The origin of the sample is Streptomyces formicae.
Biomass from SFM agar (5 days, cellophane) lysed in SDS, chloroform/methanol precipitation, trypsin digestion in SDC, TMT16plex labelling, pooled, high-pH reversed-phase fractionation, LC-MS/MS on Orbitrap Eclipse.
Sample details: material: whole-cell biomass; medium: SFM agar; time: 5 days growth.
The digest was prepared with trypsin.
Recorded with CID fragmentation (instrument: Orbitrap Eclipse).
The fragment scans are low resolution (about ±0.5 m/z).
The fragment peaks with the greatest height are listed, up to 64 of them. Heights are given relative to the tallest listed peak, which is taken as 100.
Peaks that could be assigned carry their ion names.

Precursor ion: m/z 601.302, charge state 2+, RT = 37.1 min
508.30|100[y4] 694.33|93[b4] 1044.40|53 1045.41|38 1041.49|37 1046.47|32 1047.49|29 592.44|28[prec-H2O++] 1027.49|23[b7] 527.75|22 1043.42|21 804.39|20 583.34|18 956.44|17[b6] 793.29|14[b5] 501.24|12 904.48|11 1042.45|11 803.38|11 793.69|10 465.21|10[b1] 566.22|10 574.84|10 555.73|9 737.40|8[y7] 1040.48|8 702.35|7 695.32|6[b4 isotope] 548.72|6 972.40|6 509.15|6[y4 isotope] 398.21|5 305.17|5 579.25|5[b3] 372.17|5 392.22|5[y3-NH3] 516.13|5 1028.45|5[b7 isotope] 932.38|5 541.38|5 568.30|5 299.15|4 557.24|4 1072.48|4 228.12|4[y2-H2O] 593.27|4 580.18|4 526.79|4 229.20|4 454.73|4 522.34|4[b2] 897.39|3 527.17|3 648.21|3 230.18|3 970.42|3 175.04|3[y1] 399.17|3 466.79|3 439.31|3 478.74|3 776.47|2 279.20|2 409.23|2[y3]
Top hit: [TMTpro]-C[Carbamidomethyl]GGDVYAR (very high, 99%)
PTMs: a TMTpro tag on the N-terminus and carbamidomethylation on C1
Formula: C44[13C]7H81N13[15N]2O16S
Intensity explained: 41%
Cleavages seen: 7 of 7
Observed mass: 1200.589 Da